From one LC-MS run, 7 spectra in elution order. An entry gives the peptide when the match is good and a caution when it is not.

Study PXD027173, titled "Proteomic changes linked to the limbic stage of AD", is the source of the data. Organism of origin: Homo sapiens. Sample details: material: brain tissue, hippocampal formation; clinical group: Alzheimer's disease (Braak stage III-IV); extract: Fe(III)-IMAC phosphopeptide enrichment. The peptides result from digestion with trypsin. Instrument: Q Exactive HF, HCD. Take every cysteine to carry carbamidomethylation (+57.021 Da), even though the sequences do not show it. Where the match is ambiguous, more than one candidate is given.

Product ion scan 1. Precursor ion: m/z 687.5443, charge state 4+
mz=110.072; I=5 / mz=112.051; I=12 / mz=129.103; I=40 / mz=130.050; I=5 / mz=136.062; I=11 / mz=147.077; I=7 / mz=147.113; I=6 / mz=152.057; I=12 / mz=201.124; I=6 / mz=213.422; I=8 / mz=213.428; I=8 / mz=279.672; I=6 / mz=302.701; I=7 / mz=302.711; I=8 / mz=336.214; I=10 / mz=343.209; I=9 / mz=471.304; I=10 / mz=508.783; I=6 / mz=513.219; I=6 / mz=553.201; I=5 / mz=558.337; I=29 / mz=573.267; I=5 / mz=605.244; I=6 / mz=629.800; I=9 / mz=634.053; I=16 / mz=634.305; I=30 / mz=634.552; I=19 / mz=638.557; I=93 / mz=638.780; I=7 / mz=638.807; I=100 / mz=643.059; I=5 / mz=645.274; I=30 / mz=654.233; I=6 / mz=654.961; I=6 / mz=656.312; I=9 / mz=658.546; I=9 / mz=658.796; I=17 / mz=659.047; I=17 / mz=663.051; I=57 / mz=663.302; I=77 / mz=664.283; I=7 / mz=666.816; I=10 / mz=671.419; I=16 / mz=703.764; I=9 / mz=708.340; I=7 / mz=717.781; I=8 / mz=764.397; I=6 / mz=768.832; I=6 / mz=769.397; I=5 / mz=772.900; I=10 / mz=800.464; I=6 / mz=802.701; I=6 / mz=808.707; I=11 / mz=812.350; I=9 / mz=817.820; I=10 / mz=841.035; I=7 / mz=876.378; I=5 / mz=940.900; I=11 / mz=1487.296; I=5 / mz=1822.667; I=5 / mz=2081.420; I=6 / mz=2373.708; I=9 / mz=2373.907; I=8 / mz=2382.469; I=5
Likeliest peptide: unidentified

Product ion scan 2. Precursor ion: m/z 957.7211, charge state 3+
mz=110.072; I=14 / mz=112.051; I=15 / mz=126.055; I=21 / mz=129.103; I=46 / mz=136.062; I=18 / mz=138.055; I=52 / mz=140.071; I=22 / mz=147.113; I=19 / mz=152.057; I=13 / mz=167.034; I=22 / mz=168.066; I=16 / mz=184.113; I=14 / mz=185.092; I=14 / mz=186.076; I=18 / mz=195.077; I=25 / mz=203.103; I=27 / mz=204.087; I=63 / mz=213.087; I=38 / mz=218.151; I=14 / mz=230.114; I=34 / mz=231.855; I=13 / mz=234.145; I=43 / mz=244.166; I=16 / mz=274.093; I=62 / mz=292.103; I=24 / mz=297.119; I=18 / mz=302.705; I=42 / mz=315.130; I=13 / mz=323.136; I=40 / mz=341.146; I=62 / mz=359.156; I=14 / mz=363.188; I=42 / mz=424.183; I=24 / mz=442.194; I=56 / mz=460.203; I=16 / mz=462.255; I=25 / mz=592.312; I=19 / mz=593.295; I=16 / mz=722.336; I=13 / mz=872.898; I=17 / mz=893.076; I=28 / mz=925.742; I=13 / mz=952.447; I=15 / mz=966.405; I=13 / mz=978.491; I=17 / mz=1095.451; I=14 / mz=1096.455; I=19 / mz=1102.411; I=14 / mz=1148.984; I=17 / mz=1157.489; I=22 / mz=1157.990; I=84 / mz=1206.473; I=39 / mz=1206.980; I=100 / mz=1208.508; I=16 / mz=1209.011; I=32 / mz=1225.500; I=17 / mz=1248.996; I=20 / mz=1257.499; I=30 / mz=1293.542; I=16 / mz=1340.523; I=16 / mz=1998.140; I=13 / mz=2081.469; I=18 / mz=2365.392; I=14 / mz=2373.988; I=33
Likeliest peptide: ETQTPLATHQS[Phospho]EEDEEDEEMVESK - 0.60 / ETQTPLAT[Phospho]HQSEEDEEDEEMVESK - 0.30
Localization is not certain.
Peak assignments, assuming the first: {"147.113": "y1", "234.145": "y2", "363.188": "y3", "462.255": "y4", "593.295": "y5", "722.336": "y6", "966.405": "y8", "1095.451": "y9", "1206.473": "y20++", "359.156": "b3", "460.203": "b4", "129.103": "y1-H2O", "1157.489": "y20-H3PO4++", "213.087": "b2-H2O", "341.146": "b3-H2O", "442.194": "b4-H2O", "203.103": "a2", "110.072": "H immonium", "1096.455": "y9 isotope", "1206.980": "y20++ isotope"}

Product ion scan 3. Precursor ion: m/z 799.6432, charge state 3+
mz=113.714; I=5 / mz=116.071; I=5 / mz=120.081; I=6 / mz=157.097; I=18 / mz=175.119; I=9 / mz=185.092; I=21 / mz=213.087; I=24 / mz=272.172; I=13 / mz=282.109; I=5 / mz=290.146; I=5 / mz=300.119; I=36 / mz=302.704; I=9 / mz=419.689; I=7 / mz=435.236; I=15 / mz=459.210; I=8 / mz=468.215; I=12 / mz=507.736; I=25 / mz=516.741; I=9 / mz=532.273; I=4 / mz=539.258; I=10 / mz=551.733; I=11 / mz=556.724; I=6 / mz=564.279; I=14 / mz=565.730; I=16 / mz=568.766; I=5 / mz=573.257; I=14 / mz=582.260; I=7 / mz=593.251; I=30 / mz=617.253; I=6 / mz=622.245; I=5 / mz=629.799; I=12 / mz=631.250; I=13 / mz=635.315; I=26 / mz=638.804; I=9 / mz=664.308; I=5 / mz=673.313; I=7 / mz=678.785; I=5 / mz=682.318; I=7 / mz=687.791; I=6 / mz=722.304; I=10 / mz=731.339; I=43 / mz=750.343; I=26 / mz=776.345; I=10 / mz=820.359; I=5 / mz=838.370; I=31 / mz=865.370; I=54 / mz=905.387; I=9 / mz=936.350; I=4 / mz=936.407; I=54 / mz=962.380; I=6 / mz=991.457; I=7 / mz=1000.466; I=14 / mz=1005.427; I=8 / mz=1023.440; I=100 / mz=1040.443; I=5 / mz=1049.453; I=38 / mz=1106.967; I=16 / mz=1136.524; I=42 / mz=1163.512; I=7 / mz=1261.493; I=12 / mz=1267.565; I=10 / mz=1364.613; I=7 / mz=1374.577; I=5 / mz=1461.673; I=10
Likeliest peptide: LPEGPVDS[Phospho]EDDEEEDEEIDR - 0.90
Peak assignments: {"175.119": "y1", "290.146": "y2", "532.273": "y4", "776.345": "y6", "905.387": "y7"}

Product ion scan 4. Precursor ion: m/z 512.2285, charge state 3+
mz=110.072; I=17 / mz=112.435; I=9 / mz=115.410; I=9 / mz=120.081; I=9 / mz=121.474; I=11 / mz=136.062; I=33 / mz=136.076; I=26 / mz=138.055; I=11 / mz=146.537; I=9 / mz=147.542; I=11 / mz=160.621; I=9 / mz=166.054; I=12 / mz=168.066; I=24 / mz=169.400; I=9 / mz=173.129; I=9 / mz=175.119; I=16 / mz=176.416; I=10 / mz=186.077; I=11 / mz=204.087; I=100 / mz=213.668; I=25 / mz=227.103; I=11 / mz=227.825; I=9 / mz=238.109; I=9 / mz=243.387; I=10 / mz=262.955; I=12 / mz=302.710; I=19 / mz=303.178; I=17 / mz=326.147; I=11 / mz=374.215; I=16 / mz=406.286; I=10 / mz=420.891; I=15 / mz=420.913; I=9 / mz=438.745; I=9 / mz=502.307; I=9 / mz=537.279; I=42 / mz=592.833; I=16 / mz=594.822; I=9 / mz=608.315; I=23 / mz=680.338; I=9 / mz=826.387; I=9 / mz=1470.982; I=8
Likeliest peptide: AGAGS[Phospho]ATLSMAYAGAR - 0.50 / AGAGSAT[Phospho]LSMAYAGAR - 0.35 / another sequence or form - 0.15
Localization is not certain.
Peak assignments, assuming the first: {"175.119": "y1", "303.178": "y3", "374.215": "y4", "537.279": "y5", "608.315": "y6", "826.387": "y8", "326.147": "b5-H3PO4", "136.076": "Y immonium"}

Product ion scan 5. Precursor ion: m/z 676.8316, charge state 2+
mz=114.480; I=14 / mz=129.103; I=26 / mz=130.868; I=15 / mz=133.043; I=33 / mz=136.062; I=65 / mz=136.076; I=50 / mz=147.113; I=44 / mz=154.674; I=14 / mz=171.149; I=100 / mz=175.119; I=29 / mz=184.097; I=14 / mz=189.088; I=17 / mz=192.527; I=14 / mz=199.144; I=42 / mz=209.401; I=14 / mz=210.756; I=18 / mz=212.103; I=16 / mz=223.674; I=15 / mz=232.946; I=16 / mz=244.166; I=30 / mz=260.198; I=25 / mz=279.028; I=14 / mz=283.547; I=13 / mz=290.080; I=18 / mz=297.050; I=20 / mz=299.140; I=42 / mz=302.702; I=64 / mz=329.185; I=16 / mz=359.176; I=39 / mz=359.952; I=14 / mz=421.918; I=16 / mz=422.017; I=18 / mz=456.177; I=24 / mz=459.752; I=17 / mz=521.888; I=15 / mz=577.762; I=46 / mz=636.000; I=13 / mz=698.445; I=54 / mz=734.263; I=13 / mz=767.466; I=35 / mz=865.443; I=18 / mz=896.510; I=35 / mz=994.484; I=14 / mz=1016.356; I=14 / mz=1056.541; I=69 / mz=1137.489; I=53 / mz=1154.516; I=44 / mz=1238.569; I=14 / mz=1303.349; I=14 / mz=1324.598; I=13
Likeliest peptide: VVCES[Phospho]PVEIIK - 0.99
Peak assignments: {"147.113": "y1", "260.198": "y2", "698.445": "y6", "865.443": "y7", "994.484": "y8", "1154.516": "y9", "577.762": "y9++", "199.144": "b2", "359.176": "b3", "129.103": "y1-H2O", "767.466": "y7-H3PO4", "896.510": "y8-H3PO4", "1056.541": "y9-H3PO4", "1137.489": "y9-NH3", "734.263": "b6-H2O", "171.149": "a2", "290.080": "int CE", "297.050": "int ES[Phospho]", "133.043": "C(cam) immonium"}

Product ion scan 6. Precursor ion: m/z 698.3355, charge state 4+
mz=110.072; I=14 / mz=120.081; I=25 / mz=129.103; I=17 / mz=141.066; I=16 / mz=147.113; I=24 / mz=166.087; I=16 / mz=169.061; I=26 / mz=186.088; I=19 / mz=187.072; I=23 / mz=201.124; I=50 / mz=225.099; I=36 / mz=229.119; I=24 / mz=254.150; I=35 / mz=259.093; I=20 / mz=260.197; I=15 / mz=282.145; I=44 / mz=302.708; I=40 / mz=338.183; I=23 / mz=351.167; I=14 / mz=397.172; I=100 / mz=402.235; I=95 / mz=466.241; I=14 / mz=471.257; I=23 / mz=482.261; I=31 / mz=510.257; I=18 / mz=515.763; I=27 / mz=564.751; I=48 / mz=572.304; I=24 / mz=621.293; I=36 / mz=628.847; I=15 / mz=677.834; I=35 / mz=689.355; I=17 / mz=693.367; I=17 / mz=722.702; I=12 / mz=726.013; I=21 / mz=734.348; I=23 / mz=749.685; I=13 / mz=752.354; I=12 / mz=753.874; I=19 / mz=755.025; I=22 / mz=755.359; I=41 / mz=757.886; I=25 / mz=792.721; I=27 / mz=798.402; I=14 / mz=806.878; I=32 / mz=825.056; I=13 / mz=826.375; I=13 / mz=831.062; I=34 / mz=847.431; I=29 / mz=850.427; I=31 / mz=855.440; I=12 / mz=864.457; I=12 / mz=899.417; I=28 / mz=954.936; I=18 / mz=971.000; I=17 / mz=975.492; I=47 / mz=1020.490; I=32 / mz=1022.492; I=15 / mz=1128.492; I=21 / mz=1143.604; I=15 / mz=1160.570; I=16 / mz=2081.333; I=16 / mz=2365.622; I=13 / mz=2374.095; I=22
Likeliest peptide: EGLDISHLQGQEELLSSQEKS[Phospho]PGTK - 0.98
Peak assignments: {"147.113": "y1", "402.235": "y4", "826.375": "y7", "1128.492": "y10", "564.751": "y10++", "621.293": "y11++", "677.834": "y12++", "806.878": "y14++", "899.417": "y16++", "726.013": "y19+++", "755.025": "y20+++", "792.721": "y21+++", "831.062": "y22+++", "187.072": "b2", "752.354": "b7", "129.103": "y1-H2O", "471.257": "y5-H3PO4", "515.763": "y10-H3PO4++", "1143.604": "y11-H3PO4", "572.304": "y11-H3PO4++", "628.847": "y12-H3PO4++", "693.367": "y13-H3PO4++", "757.886": "y14-H3PO4++", "850.427": "y16-H3PO4++", "954.936": "y17-NH3++", "971.000": "y18-H3PO4++", "169.061": "b2-H2O", "282.145": "b3-H2O", "397.172": "b4-H2O", "510.257": "b5-H2O", "734.348": "b7-H2O", "847.431": "b8-H2O", "975.492": "b9-H2O", "1160.570": "b11-H2O", "186.088": "int QG", "201.124": "int IS", "225.099": "int SH", "229.119": "int LD", "259.093": "int EE", "338.183": "int ISH", "466.241": "int SHLQ", "110.072": "H immonium", "755.359": "y20+++ isotope"}

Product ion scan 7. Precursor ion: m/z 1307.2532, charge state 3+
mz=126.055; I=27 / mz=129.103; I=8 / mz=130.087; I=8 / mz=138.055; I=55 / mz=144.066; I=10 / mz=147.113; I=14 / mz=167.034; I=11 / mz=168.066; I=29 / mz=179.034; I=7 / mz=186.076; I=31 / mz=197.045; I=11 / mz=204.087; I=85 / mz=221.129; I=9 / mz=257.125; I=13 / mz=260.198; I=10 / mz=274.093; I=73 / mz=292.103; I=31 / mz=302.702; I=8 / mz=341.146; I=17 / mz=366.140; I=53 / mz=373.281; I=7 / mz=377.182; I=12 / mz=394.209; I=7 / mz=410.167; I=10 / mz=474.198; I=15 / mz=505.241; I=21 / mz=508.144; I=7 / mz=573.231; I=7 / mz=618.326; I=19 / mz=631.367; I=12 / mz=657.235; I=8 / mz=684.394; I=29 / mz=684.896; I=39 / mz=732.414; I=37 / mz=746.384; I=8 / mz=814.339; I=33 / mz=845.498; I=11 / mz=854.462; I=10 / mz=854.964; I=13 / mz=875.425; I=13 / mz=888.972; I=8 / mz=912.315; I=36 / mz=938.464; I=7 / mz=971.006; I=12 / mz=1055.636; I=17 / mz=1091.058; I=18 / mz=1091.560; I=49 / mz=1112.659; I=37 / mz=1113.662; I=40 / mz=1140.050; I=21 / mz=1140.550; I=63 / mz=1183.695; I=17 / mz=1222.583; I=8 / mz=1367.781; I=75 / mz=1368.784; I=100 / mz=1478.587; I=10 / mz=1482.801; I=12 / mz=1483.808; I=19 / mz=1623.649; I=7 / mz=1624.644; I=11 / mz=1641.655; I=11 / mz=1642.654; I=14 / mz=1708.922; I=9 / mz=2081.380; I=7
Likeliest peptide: TFQQIQEEEDDDYPGSYS[Phospho]PQDPSAGPLLTEELIK - 0.95
Peak assignments: {"147.113": "y1", "260.198": "y2", "373.281": "y3", "631.367": "y5", "732.414": "y6", "845.498": "y7", "1055.636": "y9", "1112.659": "y10", "1183.695": "y11", "1367.781": "y13", "684.394": "y13++", "1482.801": "y14", "854.462": "y16++", "1140.050": "y21++", "377.182": "b3", "505.241": "b4", "618.326": "b5", "746.384": "b6", "875.425": "b7", "1478.587": "b12", "1641.655": "b13", "129.103": "y1-H2O", "130.087": "y1-NH3", "888.972": "y17-H3PO4++", "1091.058": "y21-H3PO4++", "1623.649": "b13-H2O", "1624.644": "b13-NH3", "221.129": "a2", "341.146": "int PQD", "508.144": "int S[Phospho]PQD", "684.896": "y13++ isotope", "854.964": "y16++ isotope", "1113.662": "y10 isotope", "1368.784": "y13 isotope", "1483.808": "y14 isotope", "1642.654": "b13 isotope"}